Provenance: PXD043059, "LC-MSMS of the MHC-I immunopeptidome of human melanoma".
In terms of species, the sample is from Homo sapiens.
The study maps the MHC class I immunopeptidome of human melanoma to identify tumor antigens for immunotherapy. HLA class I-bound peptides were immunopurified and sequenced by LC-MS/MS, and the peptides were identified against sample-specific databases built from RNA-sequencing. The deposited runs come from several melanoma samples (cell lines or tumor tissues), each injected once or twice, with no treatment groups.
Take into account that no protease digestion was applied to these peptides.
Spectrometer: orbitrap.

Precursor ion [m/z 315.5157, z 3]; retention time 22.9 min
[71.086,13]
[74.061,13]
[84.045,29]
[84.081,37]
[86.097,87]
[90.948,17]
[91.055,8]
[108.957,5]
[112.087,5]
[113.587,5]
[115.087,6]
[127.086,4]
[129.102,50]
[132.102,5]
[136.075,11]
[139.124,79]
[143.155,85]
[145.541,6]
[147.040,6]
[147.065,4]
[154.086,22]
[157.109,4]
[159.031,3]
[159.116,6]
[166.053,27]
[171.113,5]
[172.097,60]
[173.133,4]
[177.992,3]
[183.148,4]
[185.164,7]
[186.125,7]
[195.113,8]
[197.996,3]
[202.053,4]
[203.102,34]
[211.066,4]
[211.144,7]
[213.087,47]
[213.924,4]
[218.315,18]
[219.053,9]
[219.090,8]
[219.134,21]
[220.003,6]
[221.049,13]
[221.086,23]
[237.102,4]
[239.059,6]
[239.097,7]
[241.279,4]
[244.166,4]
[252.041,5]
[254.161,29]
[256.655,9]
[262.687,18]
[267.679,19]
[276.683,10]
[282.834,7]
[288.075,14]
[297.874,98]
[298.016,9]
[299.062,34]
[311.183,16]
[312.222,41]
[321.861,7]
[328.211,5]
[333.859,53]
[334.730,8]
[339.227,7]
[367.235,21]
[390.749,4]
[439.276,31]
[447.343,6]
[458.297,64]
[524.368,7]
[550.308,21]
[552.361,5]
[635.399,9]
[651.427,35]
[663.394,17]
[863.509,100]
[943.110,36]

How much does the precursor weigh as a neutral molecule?
It is 943.525 Da, since (m/z − 1.00728) × 3 gives that value.

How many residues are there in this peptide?
The peptide has 8 residues.

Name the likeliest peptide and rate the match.
RPGKIVQM(+15.99) (0.98)

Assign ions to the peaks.
84.045 Imm-Q-NH3, 84.081 Imm-K-NH3, 86.097 Imm-L/I, 112.087 Imm-R-NH3, 166.053 y1+, 254.161 b2+, 267.679 b5-H2O++, 276.683 b5++, 311.183 b3+, 439.276 b4+, 524.368 a5+, 552.361 b5+, 651.427 b6+